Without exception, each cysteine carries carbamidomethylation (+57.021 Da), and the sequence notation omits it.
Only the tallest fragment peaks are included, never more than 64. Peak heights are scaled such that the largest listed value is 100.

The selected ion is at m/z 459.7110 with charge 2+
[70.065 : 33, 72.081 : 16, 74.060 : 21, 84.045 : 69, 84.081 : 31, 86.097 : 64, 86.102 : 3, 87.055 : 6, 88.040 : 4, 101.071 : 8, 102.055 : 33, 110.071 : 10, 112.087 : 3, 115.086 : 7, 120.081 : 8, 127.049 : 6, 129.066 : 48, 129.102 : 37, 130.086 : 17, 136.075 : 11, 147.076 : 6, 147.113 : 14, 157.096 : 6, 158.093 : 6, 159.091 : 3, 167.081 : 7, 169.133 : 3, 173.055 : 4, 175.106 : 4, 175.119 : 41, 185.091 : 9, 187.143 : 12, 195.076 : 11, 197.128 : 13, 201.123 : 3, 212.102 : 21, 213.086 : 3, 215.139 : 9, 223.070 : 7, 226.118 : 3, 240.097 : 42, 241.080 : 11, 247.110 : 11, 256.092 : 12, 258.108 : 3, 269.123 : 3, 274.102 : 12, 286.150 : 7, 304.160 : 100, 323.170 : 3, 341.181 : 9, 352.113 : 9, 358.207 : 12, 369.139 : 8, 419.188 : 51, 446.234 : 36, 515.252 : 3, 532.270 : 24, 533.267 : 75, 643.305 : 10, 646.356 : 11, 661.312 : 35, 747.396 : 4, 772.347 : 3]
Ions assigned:
| m/z | ion |
|---|---|
| 175.119 | y1 |
| 304.160 | y2 |
| 419.188 | y3 |
| 532.270 | y4 |
| 661.312 | y5 |
| 258.108 | b2 |
| 158.093 | y1-NH3 |
| 286.150 | y2-H2O |
| 643.305 | y5-H2O |
| 772.347 | y6-NH3 |
| 240.097 | b2-H2O |
| 241.080 | b2-NH3 |
| 369.139 | b3-H2O |
| 102.055 | a1 |
| 84.045 | Imm-E-H2O |
| 86.097 | Imm-L/I |
| 88.040 | Imm-D |
| 101.071 | Imm-Q |
| 112.087 | Imm-R-NH3 |
Proposed peptides:
1. EQELDER - high, 99%
Chemical formula: C36H59N11O17
Theoretical neutral mass: 917.4090 Da
Backbone bonds with an ion: 5 of 6
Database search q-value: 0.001
From protein: PPM1B (MEDL_4561, A0A8S3Q2U8)
Protein's organism: Mytilus edulis

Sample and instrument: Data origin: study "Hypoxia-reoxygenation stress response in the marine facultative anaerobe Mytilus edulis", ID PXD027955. The sample originates from Mytilus edulis. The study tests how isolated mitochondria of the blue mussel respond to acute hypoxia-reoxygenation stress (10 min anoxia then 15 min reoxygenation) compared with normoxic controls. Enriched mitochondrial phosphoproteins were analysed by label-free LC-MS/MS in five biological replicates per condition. Sample conditions: material: digestive gland mitochondria; extract: phosphoprotein enrichment; treatment: hypoxia-reoxygenation (10 min anoxia, 15 min reoxygenation). enzyme=trypsin. The data come from Q Exactive.